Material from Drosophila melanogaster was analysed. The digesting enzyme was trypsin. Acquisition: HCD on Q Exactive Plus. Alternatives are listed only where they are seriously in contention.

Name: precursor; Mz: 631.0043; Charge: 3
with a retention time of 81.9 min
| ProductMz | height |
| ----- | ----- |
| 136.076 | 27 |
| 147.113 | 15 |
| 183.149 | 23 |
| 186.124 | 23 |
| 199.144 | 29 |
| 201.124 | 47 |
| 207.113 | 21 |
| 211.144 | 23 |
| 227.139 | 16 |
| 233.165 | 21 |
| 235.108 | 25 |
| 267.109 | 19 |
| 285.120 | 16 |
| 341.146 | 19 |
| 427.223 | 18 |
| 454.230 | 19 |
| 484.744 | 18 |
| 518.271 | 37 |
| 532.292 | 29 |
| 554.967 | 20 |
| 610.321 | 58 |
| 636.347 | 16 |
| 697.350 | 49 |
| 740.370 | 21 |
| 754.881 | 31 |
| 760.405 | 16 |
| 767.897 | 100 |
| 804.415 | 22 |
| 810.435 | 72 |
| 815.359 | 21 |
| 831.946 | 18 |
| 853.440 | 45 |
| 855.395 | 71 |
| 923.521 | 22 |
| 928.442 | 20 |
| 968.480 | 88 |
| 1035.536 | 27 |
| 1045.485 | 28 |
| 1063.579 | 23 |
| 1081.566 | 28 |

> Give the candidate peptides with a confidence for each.
DLKPENILLDENHNVK, 0.99

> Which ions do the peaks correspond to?
- y1, 147.113
- a2, 201.124
- int(PEN), 341.146
- int(PENI), 454.230
- y8^2, 484.744
- y14^3, 554.967
- b6, 697.350
- y6, 740.370
- y13^2, 767.897
- b7, 810.435
- y14^2, 831.946
- y7, 855.395
- b8, 923.521
- y8, 968.480
- y9, 1081.566